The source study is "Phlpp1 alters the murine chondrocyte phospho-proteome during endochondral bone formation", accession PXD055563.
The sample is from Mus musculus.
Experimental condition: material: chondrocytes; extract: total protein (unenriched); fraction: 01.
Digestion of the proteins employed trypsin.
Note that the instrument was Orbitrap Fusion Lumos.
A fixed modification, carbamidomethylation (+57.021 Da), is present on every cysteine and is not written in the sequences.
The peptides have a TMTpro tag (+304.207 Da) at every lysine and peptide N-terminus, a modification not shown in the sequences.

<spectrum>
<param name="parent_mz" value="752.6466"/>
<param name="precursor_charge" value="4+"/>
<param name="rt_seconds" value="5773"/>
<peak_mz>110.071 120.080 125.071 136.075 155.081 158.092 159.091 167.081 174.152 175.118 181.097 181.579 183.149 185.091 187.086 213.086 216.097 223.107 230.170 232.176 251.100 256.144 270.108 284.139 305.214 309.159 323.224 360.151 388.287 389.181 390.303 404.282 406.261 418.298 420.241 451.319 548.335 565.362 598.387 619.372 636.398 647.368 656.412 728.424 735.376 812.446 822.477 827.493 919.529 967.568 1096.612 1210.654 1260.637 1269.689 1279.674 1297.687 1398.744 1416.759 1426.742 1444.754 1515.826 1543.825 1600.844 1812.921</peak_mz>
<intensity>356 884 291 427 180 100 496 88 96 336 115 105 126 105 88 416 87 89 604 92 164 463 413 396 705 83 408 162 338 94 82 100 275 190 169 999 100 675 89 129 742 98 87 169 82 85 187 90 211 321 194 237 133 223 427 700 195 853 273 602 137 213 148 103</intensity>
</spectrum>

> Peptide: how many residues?
18 amino acid residues.

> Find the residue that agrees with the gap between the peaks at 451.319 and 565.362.
The gap equals 114.043 and corresponds to asparagine (N), which has a residue mass of 114.043.

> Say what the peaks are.
451.319	y1 +K
565.362	y2 +N
636.398	y3 +A
822.477	y4 +W
919.529	y5 +P
420.241	b1 +D
967.568	b3 +KD
1096.612	b4 +E
1210.654	b5 +N
1297.687	b6 +S
1444.754	b7 +F
1543.825	b8 +V
1600.844	b9 +G
1812.921	b11 +PD
548.335	y2-NH3
619.372	y3-NH3
1279.674	b6-H2O
1426.742	b7-H2O
1269.689	a6
1416.759	a7
1515.826	a8
155.081	int(GP)
185.091	int(PD-CO)
213.086	int(PD)
256.144	int(PW-CO)
270.108	int(GPD)
284.139	int(PW)
120.080	imm. F
159.091	imm. W
305.214	whole tag

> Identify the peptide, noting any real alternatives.
DKDENSFVGPDFEPWANK (99%)

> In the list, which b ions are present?
b1, b3, b4, b5, b6, b7, b8, b9 and b11.

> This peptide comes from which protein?
VPS35 endosomal protein-sorting factor-like (Vps35l, Q8BWQ6), residues 103 to 120.